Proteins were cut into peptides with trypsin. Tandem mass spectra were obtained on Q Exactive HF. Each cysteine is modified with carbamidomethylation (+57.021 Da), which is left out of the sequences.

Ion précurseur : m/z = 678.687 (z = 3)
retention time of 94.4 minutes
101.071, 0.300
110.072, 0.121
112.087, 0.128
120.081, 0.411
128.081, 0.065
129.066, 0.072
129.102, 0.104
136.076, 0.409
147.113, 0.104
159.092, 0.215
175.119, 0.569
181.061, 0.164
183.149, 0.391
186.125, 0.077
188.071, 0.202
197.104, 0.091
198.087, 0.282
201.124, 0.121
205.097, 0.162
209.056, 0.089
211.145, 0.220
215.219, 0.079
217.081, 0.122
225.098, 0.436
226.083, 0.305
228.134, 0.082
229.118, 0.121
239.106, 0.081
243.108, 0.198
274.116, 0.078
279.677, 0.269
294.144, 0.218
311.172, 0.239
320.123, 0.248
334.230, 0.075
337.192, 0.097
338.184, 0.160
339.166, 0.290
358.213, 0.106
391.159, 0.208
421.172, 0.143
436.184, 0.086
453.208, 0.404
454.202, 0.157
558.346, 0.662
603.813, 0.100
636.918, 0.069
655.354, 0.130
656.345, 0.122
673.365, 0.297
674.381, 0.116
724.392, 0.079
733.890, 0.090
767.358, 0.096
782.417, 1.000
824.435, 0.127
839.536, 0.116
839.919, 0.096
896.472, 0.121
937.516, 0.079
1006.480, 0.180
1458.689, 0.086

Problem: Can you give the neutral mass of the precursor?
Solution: First m/z − 1.00728, then × 3: 2033.039 Da.

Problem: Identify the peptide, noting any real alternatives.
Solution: QNLDPLFEQYIN[+0.9840]NLRR [98%]

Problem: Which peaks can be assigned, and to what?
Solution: {"y1": 175.12, "y4": 558.35, "y4^2+": 279.68, "y5^2+": 337.19, "y9^2+": 603.81, "y11^2+": 733.89, "y12^2+": 782.42, "y14^2+": 896.47, "b2": 243.11, "y5-17": 656.35, "b2-18": 225.10, "b2-17": 226.08, "b3-18": 338.18, "b3-17": 339.17, "b4-18": 453.21, "b12-18": 1458.69, "a1": 101.07, "internal PL-28": 183.15, "internal LD-28": 201.12, "internal PL": 211.15, "internal NL": 228.13, "internal LD": 229.12, "internal PLF": 358.21, "internal EQY": 421.17, "imm(R-17)": 112.09, "imm(F)": 120.08, "imm(Y)": 136.08}

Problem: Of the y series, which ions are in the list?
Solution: y1, y4, y5, y9, y11, y12 and y14.

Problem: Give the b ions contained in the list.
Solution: b2.